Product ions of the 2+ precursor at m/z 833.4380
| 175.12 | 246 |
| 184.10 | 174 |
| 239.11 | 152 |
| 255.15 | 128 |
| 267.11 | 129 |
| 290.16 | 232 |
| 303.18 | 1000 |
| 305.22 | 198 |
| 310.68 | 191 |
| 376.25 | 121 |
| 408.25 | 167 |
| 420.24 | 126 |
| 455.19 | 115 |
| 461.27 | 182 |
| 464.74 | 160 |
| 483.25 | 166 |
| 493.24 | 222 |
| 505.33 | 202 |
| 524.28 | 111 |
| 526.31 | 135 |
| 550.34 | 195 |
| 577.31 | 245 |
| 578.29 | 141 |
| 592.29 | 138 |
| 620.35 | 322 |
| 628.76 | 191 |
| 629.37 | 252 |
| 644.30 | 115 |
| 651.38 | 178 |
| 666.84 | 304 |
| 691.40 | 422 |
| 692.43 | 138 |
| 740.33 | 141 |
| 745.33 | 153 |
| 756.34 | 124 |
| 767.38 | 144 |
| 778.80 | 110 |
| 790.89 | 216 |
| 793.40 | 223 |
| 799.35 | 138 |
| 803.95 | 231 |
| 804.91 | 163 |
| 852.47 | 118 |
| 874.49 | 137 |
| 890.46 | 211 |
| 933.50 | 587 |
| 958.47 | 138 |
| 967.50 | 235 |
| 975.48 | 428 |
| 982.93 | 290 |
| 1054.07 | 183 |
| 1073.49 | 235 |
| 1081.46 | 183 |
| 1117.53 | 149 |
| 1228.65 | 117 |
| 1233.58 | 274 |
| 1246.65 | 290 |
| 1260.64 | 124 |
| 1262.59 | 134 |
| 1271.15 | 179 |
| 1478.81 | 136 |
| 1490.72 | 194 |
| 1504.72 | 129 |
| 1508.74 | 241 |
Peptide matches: {"(+304.21)-DLSAGGQLTTDQR": "secure"}
Modifications: a TMTpro tag on the N-terminus
Formula: C62[13C]7H117N19[15N]2O26
Calculated monoisotopic mass: 1664.8654 Da
Measured neutral mass: 1664.861 Da
Termini: one end was not made by the enzyme
Residues the ladder does not order: L2-S3, G5-Q7, L8-D11
Peak identities:
ion	m/z
y1	175.12
y2	303.18
b1	420.24
a2	505.33
b3	620.35
b4	691.40
b7	933.50
y9-NH3	958.47
y9	975.48
y12-H2O	1228.65
y12	1246.65

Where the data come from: Sampled organism(s): Homo sapiens. Recorded for this sample: run type: fraction series; material: spinal cord tissue; extract: high-pH reversed-phase peptide fraction; fraction: 56. Proteolysis: trypsin. Tandem mass spectra were obtained on Orbitrap Astral by means of HCD fragmentation.